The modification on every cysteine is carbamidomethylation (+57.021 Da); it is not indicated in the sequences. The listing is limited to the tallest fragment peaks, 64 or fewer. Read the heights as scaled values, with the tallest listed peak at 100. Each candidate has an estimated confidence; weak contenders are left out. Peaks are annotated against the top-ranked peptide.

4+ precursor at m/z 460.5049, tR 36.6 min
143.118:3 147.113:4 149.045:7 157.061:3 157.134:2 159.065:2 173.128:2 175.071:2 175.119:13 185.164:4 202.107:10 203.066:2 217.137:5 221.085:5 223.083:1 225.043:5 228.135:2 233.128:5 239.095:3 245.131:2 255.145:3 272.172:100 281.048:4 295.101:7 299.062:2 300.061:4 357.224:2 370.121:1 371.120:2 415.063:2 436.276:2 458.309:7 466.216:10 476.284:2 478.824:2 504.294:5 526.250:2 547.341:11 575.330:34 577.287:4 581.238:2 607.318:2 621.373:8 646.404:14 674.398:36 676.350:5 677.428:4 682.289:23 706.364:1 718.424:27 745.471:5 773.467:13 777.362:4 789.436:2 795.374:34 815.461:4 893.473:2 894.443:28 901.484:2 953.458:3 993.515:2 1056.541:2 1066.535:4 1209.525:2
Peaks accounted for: 175.119 = y1, 272.172 = y2, 953.458 = y8, 1066.535 = y9, 357.224 = b3, 504.294 = b4, 575.330 = b5, 674.398 = b6, 773.467 = b7, 255.145 = y2-NH3, 646.404 = a6, 745.471 = a7, 466.216 = DGRH internal
Candidates:
1. TRVFAVVITDGRHDPR (very strong)
PTMs: none
Chemical formula: C80H131N27O23
Mass error: -0.3 ppm
Intensity explained: 47%
Protein: Collagen alpha-2(VI) chain (COL6A2, P12110)
Location: 723-738
Measured neutral mass: 1837.990 Da
Residues the ladder does not order: T1-V3, T9-D14

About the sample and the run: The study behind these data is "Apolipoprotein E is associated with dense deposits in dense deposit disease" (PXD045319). The sample under study is from Homo sapiens. Recorded for this sample: material: laser-microdissected glomeruli (FFPE kidney biopsy); clinical group: C3 glomerulonephritis. The peptides come from proteins digested with trypsin.